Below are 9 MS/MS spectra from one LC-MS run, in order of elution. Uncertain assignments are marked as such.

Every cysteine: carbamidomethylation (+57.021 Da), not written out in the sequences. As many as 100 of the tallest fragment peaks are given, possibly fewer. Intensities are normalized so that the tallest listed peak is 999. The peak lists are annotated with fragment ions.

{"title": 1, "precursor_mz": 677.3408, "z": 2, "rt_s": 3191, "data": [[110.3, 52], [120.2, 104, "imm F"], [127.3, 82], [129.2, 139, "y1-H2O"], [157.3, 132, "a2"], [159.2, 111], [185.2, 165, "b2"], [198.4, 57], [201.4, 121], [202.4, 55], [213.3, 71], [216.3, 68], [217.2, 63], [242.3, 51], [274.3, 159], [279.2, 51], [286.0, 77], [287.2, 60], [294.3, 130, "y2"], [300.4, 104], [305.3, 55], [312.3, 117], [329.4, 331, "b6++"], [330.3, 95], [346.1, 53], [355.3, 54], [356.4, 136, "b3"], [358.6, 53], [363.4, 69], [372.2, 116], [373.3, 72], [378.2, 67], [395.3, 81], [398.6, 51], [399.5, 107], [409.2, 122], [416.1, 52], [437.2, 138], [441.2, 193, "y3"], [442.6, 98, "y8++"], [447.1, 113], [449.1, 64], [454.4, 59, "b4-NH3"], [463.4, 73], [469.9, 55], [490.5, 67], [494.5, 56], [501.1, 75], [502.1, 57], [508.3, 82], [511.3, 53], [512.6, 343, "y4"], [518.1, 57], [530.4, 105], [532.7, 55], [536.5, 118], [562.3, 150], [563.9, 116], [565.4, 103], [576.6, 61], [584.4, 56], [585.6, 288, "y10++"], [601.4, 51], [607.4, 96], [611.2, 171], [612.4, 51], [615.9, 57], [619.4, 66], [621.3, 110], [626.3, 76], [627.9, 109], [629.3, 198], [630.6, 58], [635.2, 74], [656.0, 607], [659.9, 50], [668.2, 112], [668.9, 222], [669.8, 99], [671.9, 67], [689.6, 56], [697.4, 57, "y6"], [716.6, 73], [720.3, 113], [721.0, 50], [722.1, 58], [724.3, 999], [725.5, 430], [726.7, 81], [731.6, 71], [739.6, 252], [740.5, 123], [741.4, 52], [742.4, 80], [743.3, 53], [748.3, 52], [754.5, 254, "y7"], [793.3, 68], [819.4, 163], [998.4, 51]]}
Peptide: IAK(+43.01)DEGANAFFK
How sure: 90%
Could also be: none in contention

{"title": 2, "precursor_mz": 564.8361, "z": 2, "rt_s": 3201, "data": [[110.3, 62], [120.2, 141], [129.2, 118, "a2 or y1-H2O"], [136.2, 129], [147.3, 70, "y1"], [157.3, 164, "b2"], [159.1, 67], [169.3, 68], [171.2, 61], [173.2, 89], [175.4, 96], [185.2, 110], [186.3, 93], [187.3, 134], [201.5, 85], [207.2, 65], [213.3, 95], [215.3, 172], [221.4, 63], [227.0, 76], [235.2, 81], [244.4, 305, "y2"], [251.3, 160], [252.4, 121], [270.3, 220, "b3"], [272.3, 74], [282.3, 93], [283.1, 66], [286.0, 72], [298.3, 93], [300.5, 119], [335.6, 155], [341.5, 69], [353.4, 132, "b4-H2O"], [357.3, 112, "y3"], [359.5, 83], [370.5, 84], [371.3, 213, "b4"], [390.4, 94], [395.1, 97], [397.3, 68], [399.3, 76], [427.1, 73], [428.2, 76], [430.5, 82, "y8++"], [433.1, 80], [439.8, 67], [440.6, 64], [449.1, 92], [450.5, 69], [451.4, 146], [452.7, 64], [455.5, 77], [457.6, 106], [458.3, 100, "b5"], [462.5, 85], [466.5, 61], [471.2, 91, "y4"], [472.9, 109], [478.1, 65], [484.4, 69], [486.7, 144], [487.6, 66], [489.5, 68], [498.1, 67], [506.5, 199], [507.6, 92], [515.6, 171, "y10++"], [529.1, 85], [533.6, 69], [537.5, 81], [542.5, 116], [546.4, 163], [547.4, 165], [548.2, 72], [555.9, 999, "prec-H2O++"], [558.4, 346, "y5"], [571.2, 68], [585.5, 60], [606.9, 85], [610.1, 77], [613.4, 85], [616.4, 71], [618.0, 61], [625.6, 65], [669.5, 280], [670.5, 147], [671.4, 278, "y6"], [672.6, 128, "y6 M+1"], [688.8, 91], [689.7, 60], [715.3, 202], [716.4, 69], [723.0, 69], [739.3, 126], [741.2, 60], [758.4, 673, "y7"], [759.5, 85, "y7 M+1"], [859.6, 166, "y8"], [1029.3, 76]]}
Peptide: VGLTSISNLPK
How sure: 99%
Could also be: none in contention

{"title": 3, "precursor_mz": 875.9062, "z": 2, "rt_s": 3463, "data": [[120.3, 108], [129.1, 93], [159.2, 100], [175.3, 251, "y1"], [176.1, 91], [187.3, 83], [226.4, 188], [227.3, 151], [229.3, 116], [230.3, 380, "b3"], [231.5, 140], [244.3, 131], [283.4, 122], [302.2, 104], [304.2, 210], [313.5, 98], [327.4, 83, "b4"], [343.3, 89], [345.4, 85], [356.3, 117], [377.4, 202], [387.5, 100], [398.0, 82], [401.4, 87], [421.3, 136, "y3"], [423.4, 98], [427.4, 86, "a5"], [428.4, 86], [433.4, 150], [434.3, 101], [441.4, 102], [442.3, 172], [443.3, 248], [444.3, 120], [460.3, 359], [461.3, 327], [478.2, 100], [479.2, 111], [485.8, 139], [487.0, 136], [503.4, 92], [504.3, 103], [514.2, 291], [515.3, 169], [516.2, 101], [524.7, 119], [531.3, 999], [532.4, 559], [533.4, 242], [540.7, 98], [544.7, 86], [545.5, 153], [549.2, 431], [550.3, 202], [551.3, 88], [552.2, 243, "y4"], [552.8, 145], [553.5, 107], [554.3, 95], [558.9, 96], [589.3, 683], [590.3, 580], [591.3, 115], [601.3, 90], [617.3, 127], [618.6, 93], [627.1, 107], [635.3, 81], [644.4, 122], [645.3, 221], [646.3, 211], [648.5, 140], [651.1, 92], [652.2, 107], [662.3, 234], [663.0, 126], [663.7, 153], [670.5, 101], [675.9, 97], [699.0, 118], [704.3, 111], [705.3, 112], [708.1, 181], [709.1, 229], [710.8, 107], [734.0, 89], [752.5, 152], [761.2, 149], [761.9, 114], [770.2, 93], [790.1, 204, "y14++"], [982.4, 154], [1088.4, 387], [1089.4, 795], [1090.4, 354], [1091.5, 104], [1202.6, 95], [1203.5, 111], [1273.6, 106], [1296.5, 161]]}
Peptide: TAGPQSQ(+0.98)VLCGVMMDR
How sure: 35%
Could also be: TAGPQSQVLCGVMMDR at M+1 (30%)
The extra dalton could be deamidation or an isotope peak.

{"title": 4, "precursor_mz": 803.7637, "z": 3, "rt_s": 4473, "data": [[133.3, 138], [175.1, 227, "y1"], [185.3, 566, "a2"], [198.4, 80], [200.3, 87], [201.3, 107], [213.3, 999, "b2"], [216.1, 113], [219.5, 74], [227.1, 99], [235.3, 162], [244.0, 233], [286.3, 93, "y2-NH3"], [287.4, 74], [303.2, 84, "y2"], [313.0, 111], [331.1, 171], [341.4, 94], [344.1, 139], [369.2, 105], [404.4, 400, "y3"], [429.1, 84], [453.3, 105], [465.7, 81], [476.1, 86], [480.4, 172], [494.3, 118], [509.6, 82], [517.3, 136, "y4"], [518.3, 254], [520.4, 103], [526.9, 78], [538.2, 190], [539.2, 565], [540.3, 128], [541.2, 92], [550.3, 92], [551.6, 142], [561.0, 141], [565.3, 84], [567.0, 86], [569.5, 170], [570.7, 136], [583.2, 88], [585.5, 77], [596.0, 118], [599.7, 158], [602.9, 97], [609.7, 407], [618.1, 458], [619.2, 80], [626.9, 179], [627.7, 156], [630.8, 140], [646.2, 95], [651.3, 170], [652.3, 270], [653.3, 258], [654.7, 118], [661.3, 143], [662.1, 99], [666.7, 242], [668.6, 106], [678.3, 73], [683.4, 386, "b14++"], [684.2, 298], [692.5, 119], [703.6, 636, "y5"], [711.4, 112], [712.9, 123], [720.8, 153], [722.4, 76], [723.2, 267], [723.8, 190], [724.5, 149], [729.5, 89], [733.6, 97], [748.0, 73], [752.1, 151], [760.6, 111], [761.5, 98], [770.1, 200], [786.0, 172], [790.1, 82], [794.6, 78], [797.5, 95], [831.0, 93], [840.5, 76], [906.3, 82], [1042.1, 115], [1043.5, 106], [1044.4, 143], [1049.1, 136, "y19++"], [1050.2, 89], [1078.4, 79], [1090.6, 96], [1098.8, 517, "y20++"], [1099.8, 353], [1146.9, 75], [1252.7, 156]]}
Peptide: VLVTSVPHAMTGGDVLQWITQR at M+1
How sure: 65%
Could also be: none in contention

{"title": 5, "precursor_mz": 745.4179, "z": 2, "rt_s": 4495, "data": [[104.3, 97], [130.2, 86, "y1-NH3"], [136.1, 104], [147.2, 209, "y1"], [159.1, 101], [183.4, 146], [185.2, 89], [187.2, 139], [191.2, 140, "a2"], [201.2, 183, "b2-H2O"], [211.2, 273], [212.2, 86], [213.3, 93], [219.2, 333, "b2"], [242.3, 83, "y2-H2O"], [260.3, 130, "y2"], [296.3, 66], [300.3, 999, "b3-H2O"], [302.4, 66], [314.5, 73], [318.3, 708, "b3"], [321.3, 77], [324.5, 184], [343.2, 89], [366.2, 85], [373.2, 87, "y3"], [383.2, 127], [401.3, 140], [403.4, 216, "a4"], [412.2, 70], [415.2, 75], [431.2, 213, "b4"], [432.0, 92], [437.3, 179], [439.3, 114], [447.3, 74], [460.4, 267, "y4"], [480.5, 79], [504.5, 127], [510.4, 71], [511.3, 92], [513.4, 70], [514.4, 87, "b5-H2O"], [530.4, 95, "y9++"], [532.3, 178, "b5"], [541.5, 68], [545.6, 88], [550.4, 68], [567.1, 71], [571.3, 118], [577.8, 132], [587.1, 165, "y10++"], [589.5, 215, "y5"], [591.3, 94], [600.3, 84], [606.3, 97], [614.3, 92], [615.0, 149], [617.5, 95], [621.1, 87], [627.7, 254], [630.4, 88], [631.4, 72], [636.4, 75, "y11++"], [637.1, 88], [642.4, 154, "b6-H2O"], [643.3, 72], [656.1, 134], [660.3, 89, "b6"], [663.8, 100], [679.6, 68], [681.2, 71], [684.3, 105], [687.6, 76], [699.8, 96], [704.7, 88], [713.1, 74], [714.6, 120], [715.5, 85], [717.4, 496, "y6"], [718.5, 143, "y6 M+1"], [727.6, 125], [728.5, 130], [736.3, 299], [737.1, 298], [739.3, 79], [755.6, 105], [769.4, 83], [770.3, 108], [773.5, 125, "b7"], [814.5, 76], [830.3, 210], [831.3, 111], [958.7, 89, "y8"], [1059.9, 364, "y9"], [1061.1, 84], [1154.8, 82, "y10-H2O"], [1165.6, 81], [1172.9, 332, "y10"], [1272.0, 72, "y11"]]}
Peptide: MSVLTQLQESLLK
How sure: 99%
Could also be: none in contention

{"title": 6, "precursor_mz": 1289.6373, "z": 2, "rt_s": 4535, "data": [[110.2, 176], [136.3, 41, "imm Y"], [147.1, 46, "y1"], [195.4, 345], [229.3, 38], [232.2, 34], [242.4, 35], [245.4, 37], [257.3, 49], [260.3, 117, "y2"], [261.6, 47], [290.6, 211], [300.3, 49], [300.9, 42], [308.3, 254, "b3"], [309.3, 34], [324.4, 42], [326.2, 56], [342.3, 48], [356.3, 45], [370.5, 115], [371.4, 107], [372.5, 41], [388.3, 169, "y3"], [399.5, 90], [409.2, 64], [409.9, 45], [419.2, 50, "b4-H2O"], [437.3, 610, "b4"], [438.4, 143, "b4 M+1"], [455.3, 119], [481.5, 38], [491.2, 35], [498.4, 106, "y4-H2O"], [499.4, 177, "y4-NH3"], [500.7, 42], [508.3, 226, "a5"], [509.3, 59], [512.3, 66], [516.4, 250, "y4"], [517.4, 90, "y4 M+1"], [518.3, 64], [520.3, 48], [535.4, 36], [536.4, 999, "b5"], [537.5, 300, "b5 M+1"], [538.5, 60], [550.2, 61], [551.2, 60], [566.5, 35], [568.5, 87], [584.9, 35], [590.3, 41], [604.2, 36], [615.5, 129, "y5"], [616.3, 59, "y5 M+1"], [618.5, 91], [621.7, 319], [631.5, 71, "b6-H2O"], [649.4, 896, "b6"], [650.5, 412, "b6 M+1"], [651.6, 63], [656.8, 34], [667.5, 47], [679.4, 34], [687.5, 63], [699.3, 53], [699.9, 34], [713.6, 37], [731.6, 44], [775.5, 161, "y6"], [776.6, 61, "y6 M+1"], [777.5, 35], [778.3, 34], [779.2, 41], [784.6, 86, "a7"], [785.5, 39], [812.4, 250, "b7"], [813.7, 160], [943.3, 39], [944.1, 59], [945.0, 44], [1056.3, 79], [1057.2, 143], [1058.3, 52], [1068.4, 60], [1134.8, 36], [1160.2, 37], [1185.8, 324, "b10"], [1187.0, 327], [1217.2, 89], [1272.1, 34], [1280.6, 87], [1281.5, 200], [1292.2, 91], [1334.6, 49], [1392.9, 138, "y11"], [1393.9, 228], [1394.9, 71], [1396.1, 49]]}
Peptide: HGLEVIYMIEPIDEYCVQQLK at M+1
How sure: 70%
Could also be: HGLEVIYMIEPIDEYCVQ(+0.98)QLK (5%)
The extra dalton could be deamidation or an isotope peak.

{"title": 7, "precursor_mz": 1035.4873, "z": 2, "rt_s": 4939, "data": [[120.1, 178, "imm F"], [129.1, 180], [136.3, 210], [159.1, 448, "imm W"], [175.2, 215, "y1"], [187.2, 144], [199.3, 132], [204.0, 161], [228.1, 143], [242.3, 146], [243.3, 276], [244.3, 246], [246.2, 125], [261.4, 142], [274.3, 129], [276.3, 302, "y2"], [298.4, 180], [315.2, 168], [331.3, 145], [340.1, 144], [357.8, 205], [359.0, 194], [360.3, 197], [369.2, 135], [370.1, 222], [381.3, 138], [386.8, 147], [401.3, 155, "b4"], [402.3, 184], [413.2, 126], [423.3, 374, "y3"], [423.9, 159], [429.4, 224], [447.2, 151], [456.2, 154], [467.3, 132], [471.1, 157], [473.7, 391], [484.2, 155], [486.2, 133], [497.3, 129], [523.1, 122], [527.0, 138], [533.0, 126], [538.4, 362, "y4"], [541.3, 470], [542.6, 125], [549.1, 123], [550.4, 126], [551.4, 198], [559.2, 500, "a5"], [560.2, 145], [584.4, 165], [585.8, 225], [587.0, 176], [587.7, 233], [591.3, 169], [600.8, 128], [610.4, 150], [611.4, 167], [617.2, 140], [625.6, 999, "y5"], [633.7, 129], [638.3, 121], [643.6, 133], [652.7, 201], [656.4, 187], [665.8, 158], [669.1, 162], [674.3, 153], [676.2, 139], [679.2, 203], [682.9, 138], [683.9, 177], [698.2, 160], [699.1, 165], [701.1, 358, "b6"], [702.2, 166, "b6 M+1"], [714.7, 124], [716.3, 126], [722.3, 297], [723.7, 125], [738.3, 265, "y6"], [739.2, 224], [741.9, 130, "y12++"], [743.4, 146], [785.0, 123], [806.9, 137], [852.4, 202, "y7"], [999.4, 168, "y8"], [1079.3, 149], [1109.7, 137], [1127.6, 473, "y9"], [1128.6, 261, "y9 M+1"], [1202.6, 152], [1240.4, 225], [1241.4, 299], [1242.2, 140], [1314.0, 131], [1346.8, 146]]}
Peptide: LDDGWNQIQFNLSDFTR at M+1
How sure: 45%
Could also be: LDDGWN(+0.98)QIQFNLSDFTR (30%); LDDGWNQ(+0.98)IQFNLSDFTR (10%)

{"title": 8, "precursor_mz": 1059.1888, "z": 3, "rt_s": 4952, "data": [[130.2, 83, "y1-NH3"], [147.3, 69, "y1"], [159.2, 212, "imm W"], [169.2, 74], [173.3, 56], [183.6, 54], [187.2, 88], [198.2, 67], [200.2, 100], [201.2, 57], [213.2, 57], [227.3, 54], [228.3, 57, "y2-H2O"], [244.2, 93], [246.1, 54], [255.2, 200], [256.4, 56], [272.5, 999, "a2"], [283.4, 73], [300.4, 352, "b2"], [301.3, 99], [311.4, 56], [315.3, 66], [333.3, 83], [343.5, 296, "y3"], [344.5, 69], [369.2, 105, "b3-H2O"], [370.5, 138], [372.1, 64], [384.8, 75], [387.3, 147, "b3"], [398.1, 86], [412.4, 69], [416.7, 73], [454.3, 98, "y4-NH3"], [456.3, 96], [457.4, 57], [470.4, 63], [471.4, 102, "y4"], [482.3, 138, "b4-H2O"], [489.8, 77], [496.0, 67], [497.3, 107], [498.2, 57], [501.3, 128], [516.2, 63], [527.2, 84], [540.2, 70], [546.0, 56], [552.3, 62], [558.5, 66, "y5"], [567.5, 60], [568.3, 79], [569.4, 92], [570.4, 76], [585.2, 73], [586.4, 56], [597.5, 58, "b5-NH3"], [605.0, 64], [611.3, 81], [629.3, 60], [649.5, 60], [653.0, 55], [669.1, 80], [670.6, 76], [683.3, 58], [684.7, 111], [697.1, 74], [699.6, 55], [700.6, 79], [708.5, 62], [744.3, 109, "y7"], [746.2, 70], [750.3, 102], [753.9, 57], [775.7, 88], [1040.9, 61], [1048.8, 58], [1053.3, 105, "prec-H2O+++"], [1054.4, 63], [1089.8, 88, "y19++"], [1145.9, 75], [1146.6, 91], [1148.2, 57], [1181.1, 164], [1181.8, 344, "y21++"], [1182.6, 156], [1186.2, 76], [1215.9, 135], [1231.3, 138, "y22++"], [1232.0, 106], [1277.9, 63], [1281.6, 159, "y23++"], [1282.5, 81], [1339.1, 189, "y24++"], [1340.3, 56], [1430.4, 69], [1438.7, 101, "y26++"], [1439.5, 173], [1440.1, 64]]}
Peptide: WISLNTVALVTDN(+0.98)AVYHWSMEGESQPVK
How sure: 65%
Could also be: WISLN(+0.98)TVALVTDNAVYHWSMEGESQPVK (5%)
Positional isomers that this scan does not fully resolve.

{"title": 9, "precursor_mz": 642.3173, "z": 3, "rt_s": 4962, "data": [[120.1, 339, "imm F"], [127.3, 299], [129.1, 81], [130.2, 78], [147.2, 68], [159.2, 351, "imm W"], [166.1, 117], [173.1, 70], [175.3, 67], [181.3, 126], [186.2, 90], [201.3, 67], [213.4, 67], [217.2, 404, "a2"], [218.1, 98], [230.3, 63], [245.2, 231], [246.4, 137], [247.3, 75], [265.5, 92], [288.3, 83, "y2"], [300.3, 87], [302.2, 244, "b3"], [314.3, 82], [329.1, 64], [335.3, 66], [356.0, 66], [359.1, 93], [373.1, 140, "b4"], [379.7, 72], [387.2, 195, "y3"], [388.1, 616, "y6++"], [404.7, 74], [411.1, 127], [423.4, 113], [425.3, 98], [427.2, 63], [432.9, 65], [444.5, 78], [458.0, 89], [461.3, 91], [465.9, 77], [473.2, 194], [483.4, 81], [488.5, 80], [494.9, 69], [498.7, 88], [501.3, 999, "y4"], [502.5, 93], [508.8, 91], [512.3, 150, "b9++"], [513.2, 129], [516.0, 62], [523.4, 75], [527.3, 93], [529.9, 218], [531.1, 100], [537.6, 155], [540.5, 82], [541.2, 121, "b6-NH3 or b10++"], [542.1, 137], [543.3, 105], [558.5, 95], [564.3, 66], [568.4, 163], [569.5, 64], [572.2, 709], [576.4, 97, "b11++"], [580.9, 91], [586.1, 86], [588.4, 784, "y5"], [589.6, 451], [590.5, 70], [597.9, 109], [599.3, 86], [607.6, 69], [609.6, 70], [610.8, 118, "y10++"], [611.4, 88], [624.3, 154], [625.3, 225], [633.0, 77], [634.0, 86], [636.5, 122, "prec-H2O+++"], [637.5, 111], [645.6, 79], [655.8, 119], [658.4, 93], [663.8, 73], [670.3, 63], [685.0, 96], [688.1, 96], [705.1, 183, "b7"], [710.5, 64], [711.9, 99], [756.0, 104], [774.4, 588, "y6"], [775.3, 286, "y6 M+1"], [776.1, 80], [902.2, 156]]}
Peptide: DEGANAFFK(+43.01)GAWSNVLR
How sure: 90%
Could also be: none in contention

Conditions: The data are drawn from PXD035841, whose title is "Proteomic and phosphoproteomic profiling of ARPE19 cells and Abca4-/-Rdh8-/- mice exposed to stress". The study covers Homo sapiens and Mus musculus. Recorded for this sample: genotype: Abca4-/-Rdh8-/- double knockout; material: retina. The proteins were cleaved with trypsin. The fragmentation method was HCD, and the measurements were made on Orbitrap Fusion Lumos. Fragment masses are of low resolution, good to about 0.5 m/z.